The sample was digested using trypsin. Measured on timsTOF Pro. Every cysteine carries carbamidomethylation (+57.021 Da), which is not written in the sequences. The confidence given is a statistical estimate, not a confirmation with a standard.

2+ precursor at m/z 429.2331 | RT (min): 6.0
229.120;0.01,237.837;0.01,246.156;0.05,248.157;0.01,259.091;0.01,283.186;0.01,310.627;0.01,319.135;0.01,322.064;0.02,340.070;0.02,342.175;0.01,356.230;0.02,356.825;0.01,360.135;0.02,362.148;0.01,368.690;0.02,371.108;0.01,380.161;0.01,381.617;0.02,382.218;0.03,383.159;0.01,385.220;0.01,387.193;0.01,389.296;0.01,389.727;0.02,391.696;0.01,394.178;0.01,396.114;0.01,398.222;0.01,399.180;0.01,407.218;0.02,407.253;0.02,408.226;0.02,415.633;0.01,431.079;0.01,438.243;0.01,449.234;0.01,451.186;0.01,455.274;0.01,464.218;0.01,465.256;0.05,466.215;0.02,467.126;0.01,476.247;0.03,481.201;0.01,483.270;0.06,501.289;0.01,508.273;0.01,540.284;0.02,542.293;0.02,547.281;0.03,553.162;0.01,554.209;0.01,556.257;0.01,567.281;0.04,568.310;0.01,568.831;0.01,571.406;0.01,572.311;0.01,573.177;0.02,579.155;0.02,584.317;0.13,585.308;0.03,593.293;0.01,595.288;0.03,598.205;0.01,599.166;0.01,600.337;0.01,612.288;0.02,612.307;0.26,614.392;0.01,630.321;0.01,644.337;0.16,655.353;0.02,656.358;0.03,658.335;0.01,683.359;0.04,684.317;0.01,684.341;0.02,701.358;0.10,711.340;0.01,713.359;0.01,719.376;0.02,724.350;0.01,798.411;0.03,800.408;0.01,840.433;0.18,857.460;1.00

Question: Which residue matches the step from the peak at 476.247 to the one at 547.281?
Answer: The distance between the peaks is 71.034, which fits the residue mass of alanine (A), 71.037.

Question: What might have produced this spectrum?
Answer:
  RGPATEAR 99%

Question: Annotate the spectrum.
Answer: [(246.156, "y2"), (283.186, "a3"), (342.175, "b7 2+"), (382.218, "b4"), (455.274, "a5"), (465.256, "b5-H2O"), (476.247, "y4"), (483.270, "b5"), (547.281, "y5"), (584.317, "a6"), (595.288, "b6-NH3"), (612.307, "b6"), (644.337, "y6"), (655.353, "a7"), (683.359, "b7"), (684.341, "y7-NH3"), (701.358, "y7"), (857.460, "precursor")]

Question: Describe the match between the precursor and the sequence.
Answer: The theoretical value, m/z 429.2330, yields a relative error of +0.2 ppm.

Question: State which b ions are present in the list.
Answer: b4, b5, b6 and b7.